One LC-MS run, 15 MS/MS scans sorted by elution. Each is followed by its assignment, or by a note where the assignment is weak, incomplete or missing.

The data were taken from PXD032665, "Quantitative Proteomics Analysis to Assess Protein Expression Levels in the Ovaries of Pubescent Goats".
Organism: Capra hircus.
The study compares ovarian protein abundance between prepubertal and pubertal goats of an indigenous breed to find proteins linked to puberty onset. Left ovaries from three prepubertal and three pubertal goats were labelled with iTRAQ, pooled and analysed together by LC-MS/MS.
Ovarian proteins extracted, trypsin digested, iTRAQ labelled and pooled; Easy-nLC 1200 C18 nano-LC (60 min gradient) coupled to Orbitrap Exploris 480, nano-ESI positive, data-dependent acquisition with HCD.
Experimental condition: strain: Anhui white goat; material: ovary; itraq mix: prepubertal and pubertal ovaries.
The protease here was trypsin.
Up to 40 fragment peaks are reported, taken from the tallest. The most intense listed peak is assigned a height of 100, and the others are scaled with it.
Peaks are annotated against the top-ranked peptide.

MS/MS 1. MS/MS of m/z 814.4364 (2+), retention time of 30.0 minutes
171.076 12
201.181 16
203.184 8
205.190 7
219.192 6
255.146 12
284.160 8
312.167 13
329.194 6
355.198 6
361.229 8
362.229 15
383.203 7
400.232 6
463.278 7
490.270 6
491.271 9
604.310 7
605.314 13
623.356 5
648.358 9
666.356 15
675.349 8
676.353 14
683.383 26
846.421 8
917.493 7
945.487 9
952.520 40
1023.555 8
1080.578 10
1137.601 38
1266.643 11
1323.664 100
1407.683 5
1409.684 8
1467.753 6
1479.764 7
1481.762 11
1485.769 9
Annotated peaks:
  329.194 y3
  400.232 y4
  683.383 y7
  952.520 y10
  1023.555 y11
  1080.578 y12
  1137.601 y13
  1266.643 y14
  362.229 b1
  491.271 b2
  605.314 b4
  676.353 b5
  846.421 b7
  945.487 b8
  255.146 y2-NH3
  312.167 y3-NH3
  383.203 y4-NH3
  666.356 y7-NH3
  463.278 a2
  648.358 a5
  917.493 a8
  171.076 int(P[Oxidation]G)
  284.160 int(P[Oxidation]GI)
  355.198 int(P[Oxidation]GIA)
Shortlist: {"[iTRAQ8plex]-GEGGAP[Oxidation]GVP[Oxidation]GIAGPR": "75%", "something else": "25%"}

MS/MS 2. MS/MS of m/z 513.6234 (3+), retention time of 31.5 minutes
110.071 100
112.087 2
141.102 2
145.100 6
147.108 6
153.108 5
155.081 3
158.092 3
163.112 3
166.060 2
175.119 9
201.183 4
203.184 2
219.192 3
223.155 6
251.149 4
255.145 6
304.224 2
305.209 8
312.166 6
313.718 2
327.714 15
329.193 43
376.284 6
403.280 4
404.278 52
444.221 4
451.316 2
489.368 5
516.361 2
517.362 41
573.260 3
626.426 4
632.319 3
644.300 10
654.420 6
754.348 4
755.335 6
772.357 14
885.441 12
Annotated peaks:
  175.119 y1
  329.193 y3
  444.221 y4
  573.260 y5
  644.300 y6
  772.357 y7
  885.441 y8
  404.278 b1
  517.362 b2
  654.420 b3
  327.714 b3²⁺
  158.092 y1-NH3
  255.145 y2-NH3
  312.166 y3-NH3
  754.348 y7-H2O
  755.335 y7-NH3
  376.284 a1
  489.368 a2
  626.426 a3
  155.081 int(GP)
  223.155 int(IH-CO)
  251.149 int(IH)
  110.071 H immonium
  112.087 R-NH3 immonium
  305.209 whole tag
Shortlist: {"[iTRAQ8plex]-VIHIQAEN[Deamidated]GPR": "99%"}
Chemical formula: C60[13C]7H111N20[15N]O20
Backbone bonds with an ion: 9 of 10
Order not fixed by the main ion series: G9-P10

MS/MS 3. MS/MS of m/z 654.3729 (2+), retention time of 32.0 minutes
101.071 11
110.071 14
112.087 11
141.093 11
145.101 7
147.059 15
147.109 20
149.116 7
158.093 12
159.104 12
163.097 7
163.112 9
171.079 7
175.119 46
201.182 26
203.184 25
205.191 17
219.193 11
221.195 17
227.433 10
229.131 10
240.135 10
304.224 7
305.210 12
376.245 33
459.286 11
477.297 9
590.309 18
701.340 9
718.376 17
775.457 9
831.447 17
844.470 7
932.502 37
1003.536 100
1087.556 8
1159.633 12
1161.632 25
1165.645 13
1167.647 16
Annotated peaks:
  175.119 y1
  590.309 y5
  718.376 y6
  831.447 y7
  932.502 y8
  376.245 b1
  477.297 b2
  775.457 b5
  158.093 y1-NH3
  229.131 y2-NH3
  701.340 y6-NH3
  459.286 b2-H2O
  101.071 Q immonium
  112.087 R-NH3 immonium
  305.210 whole tag
Shortlist: {"[iTRAQ8plex]-ATLQGC[Propionamide]LAR": "75%", "something else": "25%"}

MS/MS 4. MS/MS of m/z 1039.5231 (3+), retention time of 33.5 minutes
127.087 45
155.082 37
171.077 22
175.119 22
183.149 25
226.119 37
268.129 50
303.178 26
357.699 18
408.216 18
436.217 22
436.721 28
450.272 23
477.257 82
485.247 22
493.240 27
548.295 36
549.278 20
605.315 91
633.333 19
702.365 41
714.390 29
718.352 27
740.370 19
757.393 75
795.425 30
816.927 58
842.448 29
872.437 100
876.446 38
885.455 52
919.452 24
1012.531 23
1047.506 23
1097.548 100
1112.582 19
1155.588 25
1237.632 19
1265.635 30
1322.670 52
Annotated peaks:
  175.119 y1
  477.257 b2
  548.295 b3
  605.315 b4
  702.365 b5
  872.437 b7
  1265.635 b25²⁺
  226.119 int(AGP)
  268.129 int(GPP[Oxidation])
Shortlist: {"[iTRAQ8plex]-GDAGPP[Oxidation]GPTGIRGLVGHP[Oxidation]GSP[Oxidation]GADGAQGRR": "35%", "something else": "65%"}

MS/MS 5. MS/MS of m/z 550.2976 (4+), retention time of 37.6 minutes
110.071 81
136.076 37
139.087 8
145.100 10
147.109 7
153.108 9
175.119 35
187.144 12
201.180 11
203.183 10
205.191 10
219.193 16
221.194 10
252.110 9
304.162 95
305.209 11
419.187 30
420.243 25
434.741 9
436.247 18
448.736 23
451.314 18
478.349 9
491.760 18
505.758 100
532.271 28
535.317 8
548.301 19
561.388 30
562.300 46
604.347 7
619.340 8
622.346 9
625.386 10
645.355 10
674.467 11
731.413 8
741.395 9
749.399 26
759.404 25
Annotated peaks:
  175.119 y1
  304.162 y2
  419.187 y3
  532.271 y4
  645.355 y5
  436.247 b1
  535.317 b2
  622.346 b3
  759.404 b4
  448.736 b5²⁺
  505.758 b6²⁺
  562.300 b7²⁺
  604.347 b3-H2O
  741.395 b4-H2O
  731.413 a4
  252.110 int(HN)
  110.071 H immonium
  305.209 whole tag
Shortlist: {"[iTRAQ8plex]-MVSHHNLISGATLIN[Deamidated]ER isolated at M+1": "90%"}
Chemical formula: C87[13C]7H157N28[15N]O29S
Backbone bonds with an ion: 12 of 16
Order not fixed by the main ion series: I8-T12

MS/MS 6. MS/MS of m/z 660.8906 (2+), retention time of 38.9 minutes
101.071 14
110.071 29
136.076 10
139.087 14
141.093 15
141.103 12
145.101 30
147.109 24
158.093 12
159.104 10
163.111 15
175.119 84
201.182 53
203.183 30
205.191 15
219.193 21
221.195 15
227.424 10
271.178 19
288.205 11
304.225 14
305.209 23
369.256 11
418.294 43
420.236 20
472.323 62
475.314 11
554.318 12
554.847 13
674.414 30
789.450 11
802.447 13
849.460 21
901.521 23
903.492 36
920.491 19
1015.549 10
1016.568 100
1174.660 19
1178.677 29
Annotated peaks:
  175.119 y1
  288.205 y2
  472.323 y4
  802.447 y7
  903.492 y8
  418.294 b1
  849.460 b5
  920.491 b6
  158.093 y1-NH3
  271.178 y2-NH3
  1016.568 b7-NH3
  101.071 Q immonium
Shortlist: {"[iTRAQ8plex]-LTQSN[Deamidated]AILR": "98%"}
Chemical formula: C50[13C]7H101N16[15N]O18
Backbone bonds with an ion: 6 of 8
Order not fixed by the main ion series: Q3-N5

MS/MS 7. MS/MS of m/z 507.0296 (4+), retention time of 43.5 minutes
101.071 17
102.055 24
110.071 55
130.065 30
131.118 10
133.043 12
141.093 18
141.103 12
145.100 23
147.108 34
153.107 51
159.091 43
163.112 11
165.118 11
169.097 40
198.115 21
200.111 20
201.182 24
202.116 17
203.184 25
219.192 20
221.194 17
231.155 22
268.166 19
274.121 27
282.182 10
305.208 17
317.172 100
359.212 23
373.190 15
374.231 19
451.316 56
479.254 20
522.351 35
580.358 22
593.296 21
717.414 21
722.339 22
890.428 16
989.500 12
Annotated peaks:
  451.316 y1
  522.351 y2
  479.254 b1
  593.296 b2
  722.339 b3
  890.428 b5
  989.500 b6
  268.166 int(PAV)
  101.071 Q immonium
  102.055 E immonium
  159.091 W immonium
  305.208 whole tag
Shortlist: {"[iTRAQ8plex]-C[Propionamide]NEPAVWSQLAK[iTRAQ8plex]": "90%"}
Chemical formula: C76[13C]14H145N23[15N]2O25S
Backbone bonds with an ion: 7 of 11
Order not fixed by the main ion series: P4-A5, W7-L10

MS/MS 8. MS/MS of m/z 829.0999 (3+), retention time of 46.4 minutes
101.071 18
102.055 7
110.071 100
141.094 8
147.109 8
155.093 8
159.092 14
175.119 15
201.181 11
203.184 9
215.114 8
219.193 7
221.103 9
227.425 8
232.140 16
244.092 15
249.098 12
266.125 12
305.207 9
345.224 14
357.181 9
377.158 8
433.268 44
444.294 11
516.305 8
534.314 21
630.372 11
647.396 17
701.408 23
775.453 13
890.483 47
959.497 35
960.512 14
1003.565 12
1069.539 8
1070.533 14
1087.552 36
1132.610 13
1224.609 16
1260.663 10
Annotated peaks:
  175.119 y1
  232.140 y2
  345.224 y3
  444.294 y4
  630.372 y5
  701.408 y6
  959.497 y8
  1087.552 y9
  1224.609 y10
  433.268 b1
  534.314 b2
  647.396 b3
  775.453 b4
  890.483 b5
  1003.565 b6
  1132.610 b7
  1260.663 b8
  1070.533 b15²⁺
  215.114 y2-NH3
  1069.539 y9-H2O
  516.305 b2-H2O
  244.092 int(QD)
  266.125 int(QH)
  101.071 Q immonium
  102.055 E immonium
  110.071 H immonium
  159.092 W immonium
Shortlist: {"[iTRAQ8plex]-QTLQDIEQHQEEAWVIGR isolated at M+1": "99%"}
Chemical formula: C101[13C]7H170N31[15N]O35
Backbone bonds with an ion: 16 of 17
Order not fixed by the main ion series: none

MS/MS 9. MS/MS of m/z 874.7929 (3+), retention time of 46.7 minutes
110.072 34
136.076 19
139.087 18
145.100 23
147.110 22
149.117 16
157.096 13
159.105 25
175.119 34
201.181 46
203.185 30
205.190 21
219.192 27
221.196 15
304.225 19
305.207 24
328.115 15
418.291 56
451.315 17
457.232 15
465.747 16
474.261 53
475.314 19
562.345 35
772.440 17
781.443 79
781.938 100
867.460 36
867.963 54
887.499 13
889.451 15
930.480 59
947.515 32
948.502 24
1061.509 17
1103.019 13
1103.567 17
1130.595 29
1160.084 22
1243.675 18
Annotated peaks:
  175.119 y1
  474.261 y4
  947.515 y8
  781.443 y14²⁺
  867.460 y16²⁺
  418.291 b1
  475.314 b2
  562.345 b3
  889.451 b6
  1061.509 b8
  457.232 y4-NH3
  930.480 y8-NH3
  465.747 y8-NH3²⁺
  1130.595 y10-NH3
  1243.675 y11-NH3
  772.440 y14-H2O²⁺
  328.115 int(PDD)
  136.076 Y immonium
  781.938 y14²⁺ 13C
  867.963 y16²⁺ 13C
Shortlist: {"[iTRAQ8plex]-LGSPDDGN[Deamidated]STLLSLPGYRPTTR": "90%"}
Chemical formula: C106[13C]7H184N31[15N]O39
Backbone bonds with an ion: 8 of 21
Order not fixed by the main ion series: P4-D6, G7-N8, S9-L14, P15-R18, P19-T21

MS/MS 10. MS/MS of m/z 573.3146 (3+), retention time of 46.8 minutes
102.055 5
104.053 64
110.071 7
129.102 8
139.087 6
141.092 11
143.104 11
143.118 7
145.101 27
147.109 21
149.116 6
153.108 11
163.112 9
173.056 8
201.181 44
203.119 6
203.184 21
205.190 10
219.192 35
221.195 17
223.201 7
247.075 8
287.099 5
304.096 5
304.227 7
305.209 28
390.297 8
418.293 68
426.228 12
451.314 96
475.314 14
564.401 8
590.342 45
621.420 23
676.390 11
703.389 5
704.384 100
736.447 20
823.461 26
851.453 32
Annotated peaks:
  451.314 y1
  564.401 y2
  621.420 y3
  736.447 y4
  418.293 b1
  475.314 b2
  590.342 b3
  704.384 b4
  851.453 b5
  390.297 a1
  676.390 a4
  823.461 a5
  173.056 int(GN[Deamidated])
  247.075 int(MD)
  287.099 int(GN[Deamidated]N)
  304.096 int(MDG)
  104.053 M immonium
  305.209 whole tag
Shortlist: {"[iTRAQ8plex]-IGN[Deamidated]NFMDGLK[iTRAQ8plex]": "98%"}
Chemical formula: C62[13C]14H124N18[15N]2O22S
Backbone bonds with an ion: 9 of 9
Order not fixed by the main ion series: none

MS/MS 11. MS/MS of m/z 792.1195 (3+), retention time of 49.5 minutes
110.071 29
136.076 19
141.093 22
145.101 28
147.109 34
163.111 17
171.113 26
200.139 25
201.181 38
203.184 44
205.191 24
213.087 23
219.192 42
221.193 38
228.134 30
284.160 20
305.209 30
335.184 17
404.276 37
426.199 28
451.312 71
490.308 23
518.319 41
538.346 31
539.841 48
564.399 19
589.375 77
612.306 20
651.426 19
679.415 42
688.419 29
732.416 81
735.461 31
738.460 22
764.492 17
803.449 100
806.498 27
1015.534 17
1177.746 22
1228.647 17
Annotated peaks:
  451.312 y1
  564.399 y2
  735.461 y4
  806.498 y5
  404.276 b1
  518.319 b2
  732.416 b4
  803.449 b5
  1015.534 b7
  1228.647 b9
  228.134 int(IGG)
  305.209 whole tag
Shortlist: {"[iTRAQ8plex]-VNVDAPN[Deamidated]VNIGGLAGNLK[iTRAQ8plex]": "85%", "[iTRAQ8plex]-VNVDAPNVN[Deamidated]IGGLAGNLK[iTRAQ8plex]": "10%"}
Localization is not certain.
Chemical formula: C90[13C]14H176N28[15N]2O32
Backbone bonds with an ion: 10 of 17
Order not fixed by the main ion series: V3-D4, P6-N7, V8-N9, I10-L13, G15-N16

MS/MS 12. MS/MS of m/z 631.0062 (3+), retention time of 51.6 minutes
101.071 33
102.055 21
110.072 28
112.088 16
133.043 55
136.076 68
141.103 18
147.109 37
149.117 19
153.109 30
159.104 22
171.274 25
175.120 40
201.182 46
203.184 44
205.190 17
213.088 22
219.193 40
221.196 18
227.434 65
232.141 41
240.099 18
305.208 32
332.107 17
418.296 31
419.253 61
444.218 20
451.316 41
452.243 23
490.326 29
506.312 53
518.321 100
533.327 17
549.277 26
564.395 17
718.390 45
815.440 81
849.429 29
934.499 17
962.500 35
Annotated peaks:
  175.120 y1
  506.312 y4
  718.390 y6
  815.440 y7
  419.253 b1
  518.321 b2
  962.500 b6
  490.326 a2
  112.088 R-NH3 immonium
  133.043 C(cam) immonium
Shortlist: {"[iTRAQ8plex]-NVLC[Carbamidomethyl]GNIPPDLFAR isolated at M+1": "95%"}
Chemical formula: C77[13C]7H136N23[15N]O23S
Backbone bonds with an ion: 7 of 13
Order not fixed by the main ion series: L3-N6, P9-D10, L11-A13

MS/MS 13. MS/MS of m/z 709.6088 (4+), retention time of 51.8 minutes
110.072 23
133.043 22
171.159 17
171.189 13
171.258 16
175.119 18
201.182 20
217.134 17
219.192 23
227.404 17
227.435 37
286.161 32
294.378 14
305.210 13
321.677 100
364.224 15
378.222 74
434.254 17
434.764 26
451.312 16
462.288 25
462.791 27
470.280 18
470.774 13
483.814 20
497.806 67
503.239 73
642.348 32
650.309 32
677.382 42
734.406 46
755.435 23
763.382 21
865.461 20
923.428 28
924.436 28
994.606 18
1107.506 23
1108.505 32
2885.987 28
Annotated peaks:
  175.119 y1
  503.239 y4
  650.309 y5
  763.382 y6
  923.428 y7
  1107.506 y9
  462.288 b3²⁺
  994.606 b4
  497.806 b4²⁺
  677.382 b7²⁺
  734.406 b8²⁺
  133.043 C(cam) immonium
  305.210 whole tag
  462.791 b3²⁺ 13C
  924.436 y7 13C
Shortlist: {"[iTRAQ8plex]-GK[iTRAQ8plex]EAPFN[Deamidated]NFNPSC[Carbamidomethyl]LFPAC[Carbamidomethyl]R": "80%", "[iTRAQ8plex]-GK[iTRAQ8plex]EAPFNN[Deamidated]FNPSC[Carbamidomethyl]LFPAC[Carbamidomethyl]R": "5%"}

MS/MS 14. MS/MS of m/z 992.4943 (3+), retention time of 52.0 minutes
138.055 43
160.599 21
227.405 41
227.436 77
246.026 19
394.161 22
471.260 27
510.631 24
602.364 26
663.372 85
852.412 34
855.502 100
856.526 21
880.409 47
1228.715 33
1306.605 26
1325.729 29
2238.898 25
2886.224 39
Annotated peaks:
  602.364 y6
  855.502 y9
  1228.715 y12
  663.372 b4
  880.409 b6
  471.260 int(PPYL)
Shortlist: {"[iTRAQ8plex]-GSVDGC[Carbamidomethyl]PDN[Deamidated]SLENPPYLPGVVGGTLR": "25%", "[iTRAQ8plex]-GSVDGC[Carbamidomethyl]PDNSLENPPYLPGVVGGTLR isolated at M+1": "20%", "[iTRAQ8plex]-GSVDGC[Carbamidomethyl]PDNSLEN[Deamidated]PPYLPGVVGGTLR": "15%", "something else": "40%"}
The 1 Da shift has two readings: isotope or deamidation.

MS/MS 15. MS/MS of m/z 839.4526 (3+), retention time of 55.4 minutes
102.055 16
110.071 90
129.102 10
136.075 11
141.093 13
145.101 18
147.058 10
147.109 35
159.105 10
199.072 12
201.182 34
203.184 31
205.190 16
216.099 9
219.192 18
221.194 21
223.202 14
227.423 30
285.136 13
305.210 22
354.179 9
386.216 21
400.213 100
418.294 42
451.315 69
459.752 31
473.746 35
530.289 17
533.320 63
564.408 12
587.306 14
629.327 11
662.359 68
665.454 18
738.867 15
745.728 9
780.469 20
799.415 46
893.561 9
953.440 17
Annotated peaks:
  451.315 y1
  564.408 y2
  665.454 y3
  780.469 y4
  893.561 y5
  418.294 b1
  533.320 b2
  662.359 b3
  799.415 b4
  400.213 b4²⁺
  473.746 b5²⁺
  530.289 b6²⁺
  587.306 b7²⁺
  738.867 b10²⁺
  629.327 b8-NH3²⁺
  102.055 E immonium
  110.071 H immonium
  305.210 whole tag
Shortlist: {"[iTRAQ8plex]-LN[Deamidated]EHFLNTSDFLDTIK[iTRAQ8plex]": "99%"}
Chemical formula: C100[13C]14H178N26[15N]2O35
Backbone bonds with an ion: 13 of 15
Order not fixed by the main ion series: T8-D10